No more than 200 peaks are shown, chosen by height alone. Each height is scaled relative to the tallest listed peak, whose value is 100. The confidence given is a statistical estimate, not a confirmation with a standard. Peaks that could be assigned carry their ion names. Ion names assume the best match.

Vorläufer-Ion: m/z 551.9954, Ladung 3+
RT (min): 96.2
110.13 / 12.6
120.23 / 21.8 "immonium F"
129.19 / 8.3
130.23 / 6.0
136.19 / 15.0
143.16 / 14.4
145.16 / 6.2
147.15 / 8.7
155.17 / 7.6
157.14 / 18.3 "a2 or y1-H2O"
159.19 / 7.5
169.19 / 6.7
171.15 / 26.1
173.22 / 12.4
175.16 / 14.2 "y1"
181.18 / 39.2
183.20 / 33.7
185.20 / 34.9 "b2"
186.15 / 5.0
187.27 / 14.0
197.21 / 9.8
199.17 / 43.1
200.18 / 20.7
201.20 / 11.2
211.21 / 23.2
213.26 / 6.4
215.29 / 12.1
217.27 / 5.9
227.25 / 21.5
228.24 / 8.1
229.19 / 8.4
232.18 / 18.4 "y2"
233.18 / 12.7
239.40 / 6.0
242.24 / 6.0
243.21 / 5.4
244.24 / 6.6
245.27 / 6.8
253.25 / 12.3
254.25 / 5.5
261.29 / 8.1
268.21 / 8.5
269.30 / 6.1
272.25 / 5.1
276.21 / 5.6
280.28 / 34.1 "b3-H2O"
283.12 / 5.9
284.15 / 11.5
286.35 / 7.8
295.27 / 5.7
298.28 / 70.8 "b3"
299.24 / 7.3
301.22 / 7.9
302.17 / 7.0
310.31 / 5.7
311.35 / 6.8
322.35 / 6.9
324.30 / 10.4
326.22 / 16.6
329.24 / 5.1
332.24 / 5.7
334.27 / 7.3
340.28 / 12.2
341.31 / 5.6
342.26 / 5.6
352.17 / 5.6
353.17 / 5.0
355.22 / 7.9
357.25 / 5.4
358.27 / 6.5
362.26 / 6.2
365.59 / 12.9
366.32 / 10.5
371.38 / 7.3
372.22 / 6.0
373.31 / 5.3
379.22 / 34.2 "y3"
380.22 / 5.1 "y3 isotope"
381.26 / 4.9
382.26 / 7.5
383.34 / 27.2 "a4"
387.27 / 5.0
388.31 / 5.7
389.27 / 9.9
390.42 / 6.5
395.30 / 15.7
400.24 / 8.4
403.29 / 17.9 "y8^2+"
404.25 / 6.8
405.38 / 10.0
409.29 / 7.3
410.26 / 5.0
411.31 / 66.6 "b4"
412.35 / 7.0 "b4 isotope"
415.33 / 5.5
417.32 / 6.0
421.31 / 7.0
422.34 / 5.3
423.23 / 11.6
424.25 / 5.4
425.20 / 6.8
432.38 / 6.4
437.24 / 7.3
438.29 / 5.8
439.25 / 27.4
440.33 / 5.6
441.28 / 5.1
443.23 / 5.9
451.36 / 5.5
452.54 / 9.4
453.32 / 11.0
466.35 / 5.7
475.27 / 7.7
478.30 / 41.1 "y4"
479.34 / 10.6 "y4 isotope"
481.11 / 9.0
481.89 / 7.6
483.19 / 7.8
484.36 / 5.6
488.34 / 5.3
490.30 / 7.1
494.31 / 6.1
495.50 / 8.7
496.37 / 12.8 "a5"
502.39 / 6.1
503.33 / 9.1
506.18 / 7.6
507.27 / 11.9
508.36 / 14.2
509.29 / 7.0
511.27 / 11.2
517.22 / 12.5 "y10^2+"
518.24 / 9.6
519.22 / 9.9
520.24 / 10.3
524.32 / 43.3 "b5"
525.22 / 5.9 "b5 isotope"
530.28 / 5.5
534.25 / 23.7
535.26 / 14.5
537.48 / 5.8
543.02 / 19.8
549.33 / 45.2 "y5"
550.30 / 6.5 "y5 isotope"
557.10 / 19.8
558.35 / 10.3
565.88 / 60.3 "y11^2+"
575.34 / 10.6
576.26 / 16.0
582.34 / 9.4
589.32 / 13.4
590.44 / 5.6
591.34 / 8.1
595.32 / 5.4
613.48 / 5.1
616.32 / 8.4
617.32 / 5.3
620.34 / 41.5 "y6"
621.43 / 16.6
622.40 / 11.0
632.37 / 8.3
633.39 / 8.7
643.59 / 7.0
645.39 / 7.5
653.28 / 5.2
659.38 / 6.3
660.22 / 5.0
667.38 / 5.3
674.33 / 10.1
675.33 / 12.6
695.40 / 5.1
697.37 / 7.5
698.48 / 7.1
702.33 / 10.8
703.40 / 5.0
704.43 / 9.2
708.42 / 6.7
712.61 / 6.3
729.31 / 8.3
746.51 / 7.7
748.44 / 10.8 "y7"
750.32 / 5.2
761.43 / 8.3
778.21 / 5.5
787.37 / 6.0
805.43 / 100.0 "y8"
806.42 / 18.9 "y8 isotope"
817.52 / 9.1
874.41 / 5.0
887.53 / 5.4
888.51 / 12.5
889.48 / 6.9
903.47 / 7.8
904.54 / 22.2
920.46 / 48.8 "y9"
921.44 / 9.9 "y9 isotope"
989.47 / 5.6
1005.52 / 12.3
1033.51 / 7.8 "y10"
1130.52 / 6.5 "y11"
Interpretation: IALLLPLN(+0.98)GQAAVFGR (secure)
Calculated mass: 1652.9614 Da; Error: +1.8 ppm; Share of listed intensity explained: 35%; Bond coverage: 14 of 15; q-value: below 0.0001; Neutral mass: 1652.964 Da

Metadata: Species: Salmonella phage SPN3US. Experimental condition: material: cells; medium: M9CA medium with glucose. Proteins were subjected to digestion with trypsin. Spectrometer: Orbitrap Fusion Lumos. MS2 resolution: low (0.5 m/z tolerance).